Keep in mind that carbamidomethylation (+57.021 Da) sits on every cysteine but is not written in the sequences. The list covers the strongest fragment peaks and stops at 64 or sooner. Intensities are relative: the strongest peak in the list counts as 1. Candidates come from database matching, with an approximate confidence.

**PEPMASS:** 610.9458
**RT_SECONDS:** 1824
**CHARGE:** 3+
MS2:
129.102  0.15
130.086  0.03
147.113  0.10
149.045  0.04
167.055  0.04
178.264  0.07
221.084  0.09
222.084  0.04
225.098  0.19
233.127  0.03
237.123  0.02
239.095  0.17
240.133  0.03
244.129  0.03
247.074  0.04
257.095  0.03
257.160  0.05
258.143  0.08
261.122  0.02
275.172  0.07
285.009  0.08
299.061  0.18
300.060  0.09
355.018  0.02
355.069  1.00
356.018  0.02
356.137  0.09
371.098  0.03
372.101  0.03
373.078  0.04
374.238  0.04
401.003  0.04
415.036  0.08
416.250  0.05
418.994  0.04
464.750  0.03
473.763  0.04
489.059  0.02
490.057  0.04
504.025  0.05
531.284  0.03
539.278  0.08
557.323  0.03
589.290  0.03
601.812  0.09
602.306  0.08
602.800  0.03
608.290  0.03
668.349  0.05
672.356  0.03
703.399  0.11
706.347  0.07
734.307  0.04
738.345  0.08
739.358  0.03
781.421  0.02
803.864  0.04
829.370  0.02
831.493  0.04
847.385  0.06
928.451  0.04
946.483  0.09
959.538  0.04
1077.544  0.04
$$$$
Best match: SHMPYTDAM(ox)IHEVQR (90%)
Explained intensity: 14%
Backbone bonds with an ion: 7 of 14
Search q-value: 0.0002
Observed mass: 1829.816 Da
Residues the ladder does not order: S1-H2, P4-Y5, T6-A8, E12-R15
Labelled peaks: 225.098 b2; 356.137 b3; 738.345 y12^2+; 706.347 y12-64^2+; 668.349 y5; 803.864 y13^2+; 928.451 y7; 531.284 y4; 608.290 y10^2+; 781.421 y6

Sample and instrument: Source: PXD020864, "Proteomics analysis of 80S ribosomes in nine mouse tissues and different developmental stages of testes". Sample source (organism): Mus musculus. 80S monosomes isolated; proteins extracted in urea buffer, trypsin digested, desalted on tC18 Sep-Pak; nanoLC (Easy-nLC 1200, PepMap C18 trap and 25 cm analytical column) coupled to Orbitrap Fusion Lumos. Sample conditions: material: liver; time: adult; extract: 80S ribosome (monosome) proteins. Digestion: trypsin. Instrument = Orbitrap Fusion Lumos; fragmentation = HCD.